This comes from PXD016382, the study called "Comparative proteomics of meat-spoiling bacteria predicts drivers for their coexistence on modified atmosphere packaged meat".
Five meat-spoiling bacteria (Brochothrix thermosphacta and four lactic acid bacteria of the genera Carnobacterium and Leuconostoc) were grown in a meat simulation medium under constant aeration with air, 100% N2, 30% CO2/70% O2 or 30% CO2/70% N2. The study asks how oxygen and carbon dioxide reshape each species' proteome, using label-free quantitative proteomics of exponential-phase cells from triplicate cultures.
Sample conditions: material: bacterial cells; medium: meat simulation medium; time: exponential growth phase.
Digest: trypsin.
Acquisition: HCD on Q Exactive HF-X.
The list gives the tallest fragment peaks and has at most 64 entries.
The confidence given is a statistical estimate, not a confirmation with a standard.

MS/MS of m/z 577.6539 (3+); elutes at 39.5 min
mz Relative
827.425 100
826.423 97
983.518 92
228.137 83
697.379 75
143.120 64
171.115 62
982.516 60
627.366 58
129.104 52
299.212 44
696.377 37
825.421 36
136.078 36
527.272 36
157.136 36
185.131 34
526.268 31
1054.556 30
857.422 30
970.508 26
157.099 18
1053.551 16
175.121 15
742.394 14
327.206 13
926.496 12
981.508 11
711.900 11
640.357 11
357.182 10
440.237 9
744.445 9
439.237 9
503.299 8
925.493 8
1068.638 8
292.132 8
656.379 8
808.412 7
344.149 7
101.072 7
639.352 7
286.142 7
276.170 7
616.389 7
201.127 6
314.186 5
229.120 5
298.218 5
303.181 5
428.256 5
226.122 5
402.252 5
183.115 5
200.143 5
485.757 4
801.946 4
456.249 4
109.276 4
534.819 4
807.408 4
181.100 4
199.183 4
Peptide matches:
- GAYQDKPQVQITNLR (90%)
Modifications: none
Elemental formula: C75H123N23O24
Backbone bonds with an ion: 9 of 14
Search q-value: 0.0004
Order taken from the database: G1-A2, D5-K6, P7-V9, N13-L14
Peak annotations: 101.072 is a2, 136.078 is immonium Y, 175.121 is y1, 292.132 is b3, 402.252 is y3, 503.299 is y4, 534.819 is y9^2, 616.389 is y5, 656.379 is y11^2, 711.900 is y12-NH3^2, 744.445 is y6, 801.946 is y13^2, 1068.638 is y9
Probably co-isolated: VAGVEGISYTR/2 at m/z 576.31, with 171.115 is b2, 228.137 is b3, 276.170 is y2, 327.206 is b4, 439.237 is y3, 456.249 is b5, 526.268 is y4, 639.352 is y5, 696.377 is y6, 825.421 is y7, 981.508 is y9